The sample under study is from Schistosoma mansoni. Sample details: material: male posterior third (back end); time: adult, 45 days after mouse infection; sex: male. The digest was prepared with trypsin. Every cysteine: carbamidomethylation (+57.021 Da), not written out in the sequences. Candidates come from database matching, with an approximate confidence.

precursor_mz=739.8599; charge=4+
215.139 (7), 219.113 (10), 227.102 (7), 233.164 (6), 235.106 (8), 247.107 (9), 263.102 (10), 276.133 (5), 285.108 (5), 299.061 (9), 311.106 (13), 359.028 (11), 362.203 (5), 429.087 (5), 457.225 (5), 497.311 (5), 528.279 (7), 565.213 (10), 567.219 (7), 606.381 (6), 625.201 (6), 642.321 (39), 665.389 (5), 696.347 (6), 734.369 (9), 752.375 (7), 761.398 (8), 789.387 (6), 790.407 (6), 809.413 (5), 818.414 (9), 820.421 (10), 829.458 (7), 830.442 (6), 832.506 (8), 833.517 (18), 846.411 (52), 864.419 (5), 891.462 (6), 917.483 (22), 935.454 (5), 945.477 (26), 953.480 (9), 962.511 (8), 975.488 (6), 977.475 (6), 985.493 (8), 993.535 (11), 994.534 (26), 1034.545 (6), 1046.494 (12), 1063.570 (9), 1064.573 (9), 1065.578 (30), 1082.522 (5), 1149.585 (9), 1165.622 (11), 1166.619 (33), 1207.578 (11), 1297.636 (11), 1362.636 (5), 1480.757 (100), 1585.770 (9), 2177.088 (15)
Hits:
* RIEENFGVFDFQLSKEEM(+15.99)HELNTK: 90%
PTMs: oxidation on M18 | Formula: C130H198N34O43S | Theoretical neutral mass: 2955.4073 Da | Precursor mass error: +1.1 ppm | Organism: Schistosoma mansoni
Assigned peaks:
215.139 7 ?
219.113 10 ?
227.102 7 ?
233.164 6 ?
235.106 8 ?
247.107 9 ?
263.102 10 ?
276.133 5 ?
285.108 5 ?
299.061 9 ?
311.106 13 ?
359.028 11 ?
362.203 5 y3+
429.087 5 ?
457.225 5 ?
497.311 5 ?
528.279 7 b4+
565.213 10 ?
567.219 7 ?
606.381 6 ?
625.201 6 ?
642.321 39 b5+
665.389 5 ?
696.347 6 ?
734.369 9 ?
752.375 7 ?
761.398 8 a6+
789.387 6 b6+
790.407 6 ?
809.413 5 ?
818.414 9 a7+
820.421 10 ?
829.458 7 ?
830.442 6 ?
832.506 8 ?
833.517 18 ?
846.411 52 b7+
864.419 5 ?
891.462 6 ?
917.483 22 a8+
935.454 5 ?
945.477 26 b8+
953.480 9 ?
962.511 8 ?
975.488 6 ?
977.475 6 ?
985.493 8 ?
993.535 11 ?
994.534 26 ?
1034.545 6 ?
1046.494 12 ?
1063.570 9 ?
1064.573 9 ?
1065.578 30 ?
1082.522 5 ?
1149.585 9 ?
1165.622 11 ?
1166.619 33 ?
1207.578 11 b10+
1297.636 11 y11-CH4SO+
1362.636 5 ?
1480.757 100 ?
1585.770 9 y13-NH3+
2177.088 15 ?